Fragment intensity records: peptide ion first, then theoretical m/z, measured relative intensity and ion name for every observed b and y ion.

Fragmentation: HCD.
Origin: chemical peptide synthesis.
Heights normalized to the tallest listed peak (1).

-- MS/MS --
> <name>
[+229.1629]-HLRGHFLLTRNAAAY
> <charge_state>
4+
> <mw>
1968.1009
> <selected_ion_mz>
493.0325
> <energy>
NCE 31
# Product m/z  relative abundance  Ion
182.081  0.60  y1
253.118  0.12  y2
318.711  0.02  b3++
326.526  0.01  b6+++
347.222  0.01  b4++
364.221  0.01  b7+++
415.751  0.12  b5++
487.632  0.03  b10+++
489.285  0.12  b6++
525.646  0.09  b11+++
545.827  0.07  b7++
549.325  0.31  b12+++
573.004  1.00  b13+++
596.683  0.96  b14+++
602.369  0.02  b8++
766.384  0.03  y7
859.002  0.05  b13++
879.468  0.03  y8

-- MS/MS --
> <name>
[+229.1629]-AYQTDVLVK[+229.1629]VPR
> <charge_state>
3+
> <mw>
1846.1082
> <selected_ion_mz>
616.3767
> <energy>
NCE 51
# Product m/z  relative abundance  Ion
175.119  0.41  y1
272.172  0.46  y2
301.207  0.80  b1
371.240  0.10  y3
414.287  0.02  y5++
464.271  0.61  b2
470.829  0.02  y6++
520.363  0.03  y7++
592.329  0.37  b3
693.377  0.09  b4
728.498  0.08  y4
808.404  1.00  b5
827.566  0.07  y5
907.472  0.17  b6
940.651  0.09  y6
1020.556  0.09  b7
1039.719  0.07  y7
1119.625  0.02  b8
1154.746  0.04  y8
1255.794  0.03  y9
1383.852  0.01  y10

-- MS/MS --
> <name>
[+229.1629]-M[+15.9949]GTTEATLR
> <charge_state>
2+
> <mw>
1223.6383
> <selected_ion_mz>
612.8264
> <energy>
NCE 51
# Product m/z  relative abundance  Ion
175.119  1.00  y1
288.203  0.19  y2
377.206  0.02  b1
389.251  0.06  y3
434.227  0.01  b2
460.288  0.32  y4
535.275  0.03  b3
589.330  0.17  y5
636.322  0.02  b4
690.378  0.26  y6
765.365  0.04  b5
791.426  0.04  y7
848.447  0.22  y8

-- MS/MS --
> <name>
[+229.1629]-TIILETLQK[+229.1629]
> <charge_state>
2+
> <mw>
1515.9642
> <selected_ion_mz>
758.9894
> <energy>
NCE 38
# Product m/z  relative abundance  Ion
331.218  0.74  b1
376.276  1.00  y1
444.302  0.79  b2
504.334  0.38  y2
557.386  0.81  b3
617.418  0.22  y3
670.470  0.34  b4
718.466  0.44  y4
799.513  0.38  b5
847.509  0.33  y5
900.560  0.26  b6
960.593  0.44  y6
1013.644  0.09  b7
1073.677  0.29  y7
1141.703  0.10  b8
1186.761  0.12  y8

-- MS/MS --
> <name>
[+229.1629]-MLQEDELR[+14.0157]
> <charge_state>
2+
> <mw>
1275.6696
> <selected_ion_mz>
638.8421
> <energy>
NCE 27
# Product m/z  relative abundance  Ion
189.135  0.32  y1
302.219  1.00  y2
361.211  0.19  b1
431.261  0.53  y3
474.295  0.09  b2
546.288  0.09  y4
602.353  0.08  b3
731.396  0.08  b4
803.389  0.04  y6
846.423  0.30  b5
916.473  0.09  y7
975.465  0.40  b6
1088.550  0.12  b7

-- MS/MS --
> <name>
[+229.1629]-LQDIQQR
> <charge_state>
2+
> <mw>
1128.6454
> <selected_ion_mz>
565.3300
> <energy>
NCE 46
# Product m/z  relative abundance  Ion
175.119  0.61  y1
303.178  0.07  y2
343.254  0.19  b1
431.236  0.05  y3
471.313  0.15  b2
544.320  0.38  y4
586.340  1.00  b3
659.347  0.03  y5
699.424  0.08  b4
787.406  0.05  y6
827.482  0.02  b5

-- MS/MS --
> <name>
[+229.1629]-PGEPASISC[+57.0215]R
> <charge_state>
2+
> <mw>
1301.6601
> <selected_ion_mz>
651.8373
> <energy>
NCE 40
# Product m/z  relative abundance  Ion
175.119  1.00  y1
335.150  0.05  y2
384.244  0.11  b2
422.182  0.08  y3
513.287  0.59  b3
535.266  0.05  y4
610.340  0.07  b4
622.298  0.05  y5
681.377  0.22  b5
768.409  0.40  b6
790.388  0.95  y7
881.493  0.09  b7
919.430  0.06  y8
968.525  0.08  b8
976.452  0.10  y9

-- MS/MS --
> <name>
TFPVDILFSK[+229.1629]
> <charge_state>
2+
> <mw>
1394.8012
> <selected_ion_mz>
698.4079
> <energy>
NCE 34
# Product m/z  relative abundance  Ion
249.123  0.12  b2
346.176  0.05  b3
376.276  0.25  y1
463.308  0.60  y2
560.271  0.02  b5
574.350  0.22  y8++
610.376  1.00  y3
647.884  0.02  y9++
673.356  0.02  b6
723.460  0.79  y4
836.544  0.19  y5
951.571  0.33  y6
1050.640  0.06  y7
1147.692  0.13  y8

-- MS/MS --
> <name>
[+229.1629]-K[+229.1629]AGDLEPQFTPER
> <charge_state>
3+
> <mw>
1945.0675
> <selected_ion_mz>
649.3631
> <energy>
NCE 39
# Product m/z  relative abundance  Ion
175.119  0.22  y1
294.218  0.04  b1++
329.736  0.03  b2++
358.247  0.02  b3++
401.214  0.10  y3
415.760  1.00  b4++
437.725  0.05  y7++
472.302  0.13  b5++
502.262  0.06  y4
536.824  0.50  b6++
585.350  0.09  b7++
587.428  0.03  b1
722.914  0.04  b9++
773.438  0.01  b10++
777.389  0.05  y6
874.442  0.26  y7
886.485  0.02  b12++
943.598  0.02  b5
1003.484  0.02  y8
1072.640  0.06  b6
1116.568  0.06  y9

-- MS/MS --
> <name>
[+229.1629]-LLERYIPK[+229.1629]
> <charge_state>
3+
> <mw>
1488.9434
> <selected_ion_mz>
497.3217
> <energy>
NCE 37
# Product m/z  relative abundance  Ion
237.168  0.14  y2++
343.254  0.10  b1
371.245  0.32  b4++
376.276  0.16  y1
452.776  0.10  b5++
453.292  0.19  y5++
456.338  0.15  b2
473.328  1.00  y2
509.318  0.08  b6++
517.813  0.02  y6++
557.845  0.02  b7++
574.355  0.09  y7++
585.381  0.14  b3
586.413  0.09  y3
741.482  0.01  b4
749.476  0.09  y4
904.545  0.02  b5
1017.629  0.05  b6